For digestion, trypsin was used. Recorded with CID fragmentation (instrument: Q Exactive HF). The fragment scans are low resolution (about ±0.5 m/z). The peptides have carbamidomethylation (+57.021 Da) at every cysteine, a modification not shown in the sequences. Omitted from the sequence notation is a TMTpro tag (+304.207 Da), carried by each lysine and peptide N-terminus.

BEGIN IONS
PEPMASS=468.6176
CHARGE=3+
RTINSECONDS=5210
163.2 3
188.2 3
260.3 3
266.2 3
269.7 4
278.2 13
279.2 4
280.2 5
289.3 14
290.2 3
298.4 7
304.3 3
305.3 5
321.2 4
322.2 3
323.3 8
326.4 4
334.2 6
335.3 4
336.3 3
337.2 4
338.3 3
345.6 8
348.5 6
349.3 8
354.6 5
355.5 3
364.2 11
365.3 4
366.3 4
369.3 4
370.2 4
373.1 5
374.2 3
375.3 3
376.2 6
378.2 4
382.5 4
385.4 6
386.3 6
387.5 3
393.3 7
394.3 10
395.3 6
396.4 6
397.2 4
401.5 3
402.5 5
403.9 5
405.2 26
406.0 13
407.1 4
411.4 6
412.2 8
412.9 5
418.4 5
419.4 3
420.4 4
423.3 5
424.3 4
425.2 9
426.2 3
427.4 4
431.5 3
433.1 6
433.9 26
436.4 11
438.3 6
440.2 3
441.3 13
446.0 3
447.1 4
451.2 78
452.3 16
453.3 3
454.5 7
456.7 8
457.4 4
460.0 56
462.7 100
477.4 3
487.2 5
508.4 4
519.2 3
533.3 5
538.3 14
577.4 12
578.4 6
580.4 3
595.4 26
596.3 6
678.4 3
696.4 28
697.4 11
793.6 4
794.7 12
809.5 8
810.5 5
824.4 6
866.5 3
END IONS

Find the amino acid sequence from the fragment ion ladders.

The precursor ion at m/z 468.6176 carries charge 3+, so its neutral mass is 1402.831 Da.

Beginning at water plus a proton (19.018), read the y ions from the C-terminus:
y1 451.2: +432.2 = K(+304.21)
y2 538.3: +87.1 = S
y3 595.4: +57.1 = G
Gap from the last y ion to MH+: 808.4 = a stretch that the mass alone does not identify

b series, N-terminal residue first, counted from a proton (1.007):
b2 533.3: +532.3 = a mass that would fit D + L/I, or E + V, or M + P, or N + N, after taking off the terminal +304.21
b3 696.4: +163.1 = Y
b4 809.5: +113.1 = L/I
b5 866.5: +57.0 = G
Interval from the last b ion to the full peptide (MH+ less H2O): 519.3 = a mass that would fit K(+304.21) + S

Reading, N- to C-terminus: {532.3}YLGSK (unresolved stretches are given as masses). Read L as L or I.

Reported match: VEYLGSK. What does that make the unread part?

The gap of 532.3 is [TMTpro]-VE, calculated 532.318.
The whole peptide comes to 1402.832 Da, against 1402.831 measured.

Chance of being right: 0.99
Peak assignments: 462.7 (precursor-H2O 3+) | 451.2 (y(1)) | 696.4 (b(3)) | 595.4 (y(3)) | 405.2 (b(4) 2+) | 433.9 (b(5) 2+) | 452.3 (y(1) isotope) | 538.3 (y(2)) | 577.4 (y(3)-H2O) | 697.4 (b(3) isotope) | 436.4 (y(5) 2+) | 425.2 (b(5)-H2O 2+ or b(5)-NH3 2+) | 809.5 (b(4)) | 596.3 (y(3) isotope) | 810.5 (b(4) isotope) | 533.3 (b(2)) | 678.4 (b(3)-H2O) | 866.5 (b(5))